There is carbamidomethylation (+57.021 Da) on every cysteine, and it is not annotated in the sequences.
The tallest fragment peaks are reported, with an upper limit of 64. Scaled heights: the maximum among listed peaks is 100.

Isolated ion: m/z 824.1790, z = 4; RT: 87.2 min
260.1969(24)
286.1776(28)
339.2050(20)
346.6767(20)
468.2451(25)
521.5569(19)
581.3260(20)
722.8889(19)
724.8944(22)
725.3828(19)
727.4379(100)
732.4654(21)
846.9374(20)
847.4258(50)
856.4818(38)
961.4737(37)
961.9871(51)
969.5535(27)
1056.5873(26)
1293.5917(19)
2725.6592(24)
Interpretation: SVVLMSHLGRPDGVPM(ox)PDK(ac)YSLEPVAAELK (confidence 80%); else SVVLM(ox)SHLGRPDGVPMPDK(ac)YSLEPVAAELK (confidence 5%)
Protein: Phosphoglycerate kinase 1 (Pgk1, P09411); Position in protein: 57-86; Species: Mus musculus; Neutral mass: 3292.687 Da
Peak identities, assuming the first:
y_2 260.1969
b_3 286.1776
internal-PVAA 339.2050
internal-PVAAE 468.2451
b_14²⁺ 724.8944
y_7 727.4379
b_16²⁺ 846.9374
y_23³⁺ 847.4258
y_8 856.4818
y_9 969.5535
y_10 1056.5873

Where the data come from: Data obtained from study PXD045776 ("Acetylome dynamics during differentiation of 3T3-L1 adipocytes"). Species of origin: Mus musculus. Sample conditions: strain: 3T3-L1; material: differentiating adipocyte cells; extract: acetyl-lysine peptide immunoaffinity enrichment. Proteolysis was carried out with trypsin. Instrument: Q Exactive HF.